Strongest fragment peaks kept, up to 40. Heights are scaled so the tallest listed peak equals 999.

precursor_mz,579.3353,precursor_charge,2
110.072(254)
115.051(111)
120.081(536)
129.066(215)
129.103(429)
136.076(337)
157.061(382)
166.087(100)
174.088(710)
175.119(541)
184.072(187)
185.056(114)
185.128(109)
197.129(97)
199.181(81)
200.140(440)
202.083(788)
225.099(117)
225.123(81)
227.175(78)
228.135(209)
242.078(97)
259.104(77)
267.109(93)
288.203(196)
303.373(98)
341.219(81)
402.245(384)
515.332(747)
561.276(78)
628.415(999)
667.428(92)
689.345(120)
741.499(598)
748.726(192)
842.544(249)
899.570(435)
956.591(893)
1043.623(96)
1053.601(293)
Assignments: 115.051 is internal GG, 174.088 is a2, 175.119 is y1, 184.072 is b2-H2O, 185.056 is b2-NH3, 199.181 is internal LL-CO, 200.140 is internal LN-CO, 202.083 is b2, 227.175 is internal LL, 228.135 is internal LN, 242.078 is b3-NH3, 259.104 is b3, 288.203 is y2, 341.219 is internal LLN, 402.245 is y3, 515.332 is y4, 628.415 is y5, 741.499 is y6, 842.544 is y7, 899.570 is y8, 956.591 is y9, 1043.623 is y10
Peptide matches:
#1 NSGGTLLLNIR	99%
Formula: C49H88N16O16
Calculated mass: 1156.6564 Da
Bonds covered: 10 of 10
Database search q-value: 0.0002
Precursor neutral mass: 1156.656 Da
Residues the ladder does not order: none

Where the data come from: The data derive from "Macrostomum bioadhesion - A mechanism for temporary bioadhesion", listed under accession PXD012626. Source species: Macrostomum lignano. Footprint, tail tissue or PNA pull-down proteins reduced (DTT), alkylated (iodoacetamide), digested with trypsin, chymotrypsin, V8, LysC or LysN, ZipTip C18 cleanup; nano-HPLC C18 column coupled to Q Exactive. Recorded for this sample: strain: DV1; material: tail tissue; extract: deglycosylated. Proteolytic enzyme: trypsin. Instrument: Q Exactive, HCD.